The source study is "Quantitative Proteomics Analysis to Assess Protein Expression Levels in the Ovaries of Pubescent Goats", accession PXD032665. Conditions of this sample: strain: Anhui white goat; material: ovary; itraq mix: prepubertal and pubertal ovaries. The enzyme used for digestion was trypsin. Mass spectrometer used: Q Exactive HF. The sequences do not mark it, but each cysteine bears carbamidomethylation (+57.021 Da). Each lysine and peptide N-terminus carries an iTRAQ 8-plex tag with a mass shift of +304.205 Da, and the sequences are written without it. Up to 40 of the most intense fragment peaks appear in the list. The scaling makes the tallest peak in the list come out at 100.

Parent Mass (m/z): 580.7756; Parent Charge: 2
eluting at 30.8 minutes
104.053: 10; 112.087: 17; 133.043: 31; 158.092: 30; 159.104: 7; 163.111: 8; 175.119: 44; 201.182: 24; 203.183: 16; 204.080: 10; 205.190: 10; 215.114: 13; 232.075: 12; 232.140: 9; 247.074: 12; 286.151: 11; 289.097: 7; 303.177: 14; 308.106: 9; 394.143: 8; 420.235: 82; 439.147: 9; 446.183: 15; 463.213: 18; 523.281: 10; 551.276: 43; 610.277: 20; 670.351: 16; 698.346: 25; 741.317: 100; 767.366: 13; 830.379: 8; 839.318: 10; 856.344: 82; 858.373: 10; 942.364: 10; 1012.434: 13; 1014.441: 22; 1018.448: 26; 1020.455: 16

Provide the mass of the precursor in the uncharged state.
1159.537 Da, i.e. (m/z − 1.00728) × 2.

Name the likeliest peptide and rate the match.
DMFCAGR
Probability correct: 99%
Other contenders: none found

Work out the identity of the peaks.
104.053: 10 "immonium M"; 112.087: 17 "immonium R-NH3"; 133.043: 31 "immonium C(cam)"; 158.092: 30 "y1-NH3"; 159.104: 7 "?"; 163.111: 8 "?"; 175.119: 44 "y1"; 201.182: 24 "?"; 203.183: 16 "?"; 204.080: 10 "internal CA-CO"; 205.190: 10 "?"; 215.114: 13 "y2-NH3"; 232.075: 12 "internal CA"; 232.140: 9 "y2"; 247.074: 12 "?"; 286.151: 11 "y3-NH3"; 289.097: 7 "internal CAG"; 303.177: 14 "y3"; 308.106: 9 "internal FC"; 394.143: 8 "?"; 420.235: 82 "b1"; 439.147: 9 "internal MFC"; 446.183: 15 "y4-NH3"; 463.213: 18 "y4"; 523.281: 10 "a2"; 551.276: 43 "b2"; 610.277: 20 "y5"; 670.351: 16 "a3"; 698.346: 25 "b3"; 741.317: 100 "y6"; 767.366: 13 "?"; 830.379: 8 "a4"; 839.318: 10 "?"; 856.344: 82 "?"; 858.373: 10 "b4"; 942.364: 10 "?"; 1012.434: 13 "?"; 1014.441: 22 "?"; 1018.448: 26 "?"; 1020.455: 16 "?"

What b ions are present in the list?
b1, b2, b3 and b4.

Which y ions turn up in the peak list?
y1, y2, y3, y4, y5 and y6.

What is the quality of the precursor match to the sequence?
Computed m/z 580.7783, giving -4.7 ppm error.

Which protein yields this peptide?
T-complex protein 1 subunit eta (CCT7, A0A8C2XYB5), residues 375 to 381.